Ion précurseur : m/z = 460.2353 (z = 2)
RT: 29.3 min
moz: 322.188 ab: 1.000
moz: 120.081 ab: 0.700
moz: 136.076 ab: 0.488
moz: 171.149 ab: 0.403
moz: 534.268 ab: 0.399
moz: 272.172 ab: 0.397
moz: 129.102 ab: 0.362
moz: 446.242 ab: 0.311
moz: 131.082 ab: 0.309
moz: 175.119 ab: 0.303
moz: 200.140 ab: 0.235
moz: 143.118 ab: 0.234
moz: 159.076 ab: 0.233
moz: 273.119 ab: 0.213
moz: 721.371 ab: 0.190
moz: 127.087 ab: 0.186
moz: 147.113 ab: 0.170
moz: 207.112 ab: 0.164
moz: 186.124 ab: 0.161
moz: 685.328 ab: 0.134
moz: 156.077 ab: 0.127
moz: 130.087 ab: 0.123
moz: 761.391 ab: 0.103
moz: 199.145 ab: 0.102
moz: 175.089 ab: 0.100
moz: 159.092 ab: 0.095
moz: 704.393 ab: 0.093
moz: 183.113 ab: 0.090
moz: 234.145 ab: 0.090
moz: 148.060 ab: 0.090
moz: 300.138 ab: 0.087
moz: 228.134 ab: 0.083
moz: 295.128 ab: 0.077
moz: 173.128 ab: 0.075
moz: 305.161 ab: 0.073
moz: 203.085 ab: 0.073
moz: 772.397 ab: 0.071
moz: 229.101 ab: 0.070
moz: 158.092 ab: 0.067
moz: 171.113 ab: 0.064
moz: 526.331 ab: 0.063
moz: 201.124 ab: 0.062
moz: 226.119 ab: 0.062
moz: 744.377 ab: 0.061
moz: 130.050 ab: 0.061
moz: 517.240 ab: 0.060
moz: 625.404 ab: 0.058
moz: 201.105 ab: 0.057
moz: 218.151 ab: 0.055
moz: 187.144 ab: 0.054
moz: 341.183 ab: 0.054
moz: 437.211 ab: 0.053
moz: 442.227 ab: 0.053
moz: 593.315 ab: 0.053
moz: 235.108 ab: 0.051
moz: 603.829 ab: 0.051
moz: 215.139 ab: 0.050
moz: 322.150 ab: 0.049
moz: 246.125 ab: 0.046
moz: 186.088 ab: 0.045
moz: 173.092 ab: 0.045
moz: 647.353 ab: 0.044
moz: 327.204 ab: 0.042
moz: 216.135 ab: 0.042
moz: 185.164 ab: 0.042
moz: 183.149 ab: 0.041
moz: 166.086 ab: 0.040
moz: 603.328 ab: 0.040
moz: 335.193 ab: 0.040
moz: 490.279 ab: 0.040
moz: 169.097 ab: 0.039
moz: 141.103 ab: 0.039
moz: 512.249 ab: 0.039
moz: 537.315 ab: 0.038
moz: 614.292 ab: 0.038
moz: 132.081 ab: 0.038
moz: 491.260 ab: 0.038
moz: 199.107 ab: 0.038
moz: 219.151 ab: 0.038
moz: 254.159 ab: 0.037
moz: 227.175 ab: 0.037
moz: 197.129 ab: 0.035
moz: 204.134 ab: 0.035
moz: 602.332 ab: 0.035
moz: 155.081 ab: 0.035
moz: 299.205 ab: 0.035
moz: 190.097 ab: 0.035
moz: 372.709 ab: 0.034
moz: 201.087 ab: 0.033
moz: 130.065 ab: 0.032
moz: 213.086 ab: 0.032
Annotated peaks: immonium F = 120.081 | a2 = 131.082 | y1-NH3 = 158.092 | b2 = 159.076 | y1 = 175.119 | b3 = 273.119 | y2-NH3 = 305.161 | y2 = 322.188 | y3 = 437.211 | y4-NH3 = 517.240 | y4 = 534.268 | y5 = 647.353 | y6 = 761.391
Candidate: SANIPDFR (very strong, 99%)
Modifications: none
Calculated mass: 918.4559 Da
Error: +0.1 ppm
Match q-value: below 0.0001
Measured neutral mass: 918.456 Da
Cleavage: one end was not made by the enzyme
Order not shown by the fragments: S1-A2

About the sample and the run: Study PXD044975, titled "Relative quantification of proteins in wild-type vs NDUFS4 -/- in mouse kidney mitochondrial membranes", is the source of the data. This one is from Mus musculus. Experimental condition: material: kidney mitochondrial membranes; genotype: wild type; health: healthy; time: age 4-5 weeks. Proteins were cut into peptides with trypsin. Instrument: Q Exactive HF, HCD.